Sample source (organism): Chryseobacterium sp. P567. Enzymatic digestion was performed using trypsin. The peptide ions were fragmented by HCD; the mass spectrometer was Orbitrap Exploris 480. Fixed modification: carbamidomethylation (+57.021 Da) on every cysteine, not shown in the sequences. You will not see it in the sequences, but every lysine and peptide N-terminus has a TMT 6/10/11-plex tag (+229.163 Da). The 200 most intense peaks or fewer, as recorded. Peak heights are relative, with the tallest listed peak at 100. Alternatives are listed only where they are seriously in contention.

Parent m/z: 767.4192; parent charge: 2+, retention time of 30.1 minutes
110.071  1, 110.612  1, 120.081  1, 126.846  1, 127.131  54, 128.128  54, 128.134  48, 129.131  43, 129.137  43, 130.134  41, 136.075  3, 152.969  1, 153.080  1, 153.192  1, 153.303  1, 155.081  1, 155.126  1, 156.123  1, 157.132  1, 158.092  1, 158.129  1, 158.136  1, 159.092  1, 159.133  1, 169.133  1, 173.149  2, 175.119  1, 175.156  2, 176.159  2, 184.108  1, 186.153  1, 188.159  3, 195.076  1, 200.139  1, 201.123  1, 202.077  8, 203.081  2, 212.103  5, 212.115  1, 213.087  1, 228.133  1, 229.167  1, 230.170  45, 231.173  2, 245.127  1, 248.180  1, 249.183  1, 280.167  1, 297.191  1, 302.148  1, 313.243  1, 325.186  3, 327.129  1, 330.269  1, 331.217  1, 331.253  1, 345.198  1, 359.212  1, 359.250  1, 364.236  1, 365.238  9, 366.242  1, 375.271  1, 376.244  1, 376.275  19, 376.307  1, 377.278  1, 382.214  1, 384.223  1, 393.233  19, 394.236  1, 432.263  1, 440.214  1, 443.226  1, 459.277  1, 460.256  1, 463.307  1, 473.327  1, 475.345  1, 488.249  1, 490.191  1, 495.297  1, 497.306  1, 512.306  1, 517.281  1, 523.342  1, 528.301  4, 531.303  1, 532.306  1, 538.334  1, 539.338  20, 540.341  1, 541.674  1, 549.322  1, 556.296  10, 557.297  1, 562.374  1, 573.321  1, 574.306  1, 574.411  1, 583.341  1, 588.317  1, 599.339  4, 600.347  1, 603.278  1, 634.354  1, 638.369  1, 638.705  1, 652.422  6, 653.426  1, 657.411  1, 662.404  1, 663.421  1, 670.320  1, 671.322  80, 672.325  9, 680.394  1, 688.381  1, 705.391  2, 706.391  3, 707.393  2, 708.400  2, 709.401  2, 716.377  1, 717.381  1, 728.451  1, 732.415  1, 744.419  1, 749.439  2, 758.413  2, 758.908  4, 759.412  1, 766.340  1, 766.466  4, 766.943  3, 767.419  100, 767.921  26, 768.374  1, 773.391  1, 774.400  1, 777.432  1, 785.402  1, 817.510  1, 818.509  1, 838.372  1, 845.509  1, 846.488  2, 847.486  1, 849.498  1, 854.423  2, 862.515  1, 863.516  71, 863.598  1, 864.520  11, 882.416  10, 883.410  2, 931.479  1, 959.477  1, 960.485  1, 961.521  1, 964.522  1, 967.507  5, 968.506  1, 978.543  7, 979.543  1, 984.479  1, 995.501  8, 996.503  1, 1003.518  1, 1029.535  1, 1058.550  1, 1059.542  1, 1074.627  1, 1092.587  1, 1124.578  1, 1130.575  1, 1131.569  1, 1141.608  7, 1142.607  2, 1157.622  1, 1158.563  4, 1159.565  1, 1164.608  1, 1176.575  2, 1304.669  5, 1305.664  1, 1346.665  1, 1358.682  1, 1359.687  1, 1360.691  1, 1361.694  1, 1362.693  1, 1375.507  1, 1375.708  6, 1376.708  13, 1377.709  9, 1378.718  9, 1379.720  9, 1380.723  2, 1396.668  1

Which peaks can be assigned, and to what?
y1 +K (376.275); y2 +Y (539.338); y3 +I (652.422); y5 +PN (863.516); y5++ (432.263); y6 +D (978.543); y7 +Y (1141.608); b1 +Y (393.233); b2 +Y (556.296); b3 +D (671.322); b5 +PN (882.416); b6 +I (995.501); b7 +Y (1158.563); y1-NH3 (359.250); y4-NH3 (749.439); y5-NH3 (846.488); y6-NH3 (961.521); y7-NH3 (1124.578); a1 (365.238); a2 (528.301); a5 (854.423); a6 (967.507); a7 (1130.575); precursor-H2O++ (758.413); precursor-NH3++ (758.908); precursor++ (767.419); internal PN-CO (184.108); internal NI-CO (200.139); internal PN (212.103); internal DP (213.087); internal NI (228.133); internal PNI (325.186); internal DPN (327.129); internal DPNI (440.214); internal PNIY (488.249); internal YDPN (490.191); Imm-Y (136.075); intact tag (230.170); reporter (127.131); reporter (128.128); reporter (128.134); reporter (129.131); reporter (129.137); reporter (130.134); intact tag isotope (231.173); a1 isotope (366.242); y1 isotope (377.278); b1 isotope (394.236); y2 isotope (540.341); b2 isotope (557.297); y3 isotope (653.426); b3 isotope (672.325); precursor-NH3++ isotope (759.412); precursor++ isotope (767.921); y5-NH3 isotope (847.486); y5 isotope (864.520); a6 isotope (968.506); y6 isotope (979.543); b6 isotope (996.503); a7 isotope (1131.569); y7 isotope (1142.607); b7 isotope (1159.565)

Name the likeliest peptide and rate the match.
YYDPNIYK
Probability correct: 99%
Alternatives: -

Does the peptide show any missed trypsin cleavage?
No missed sites.

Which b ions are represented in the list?
b1, b2, b3, b5, b6 and b7.

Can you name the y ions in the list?
y1, y2, y3, y5, y6 and y7.

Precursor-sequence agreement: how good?
The m/z calculates to 767.4213, so the error is -2.8 ppm.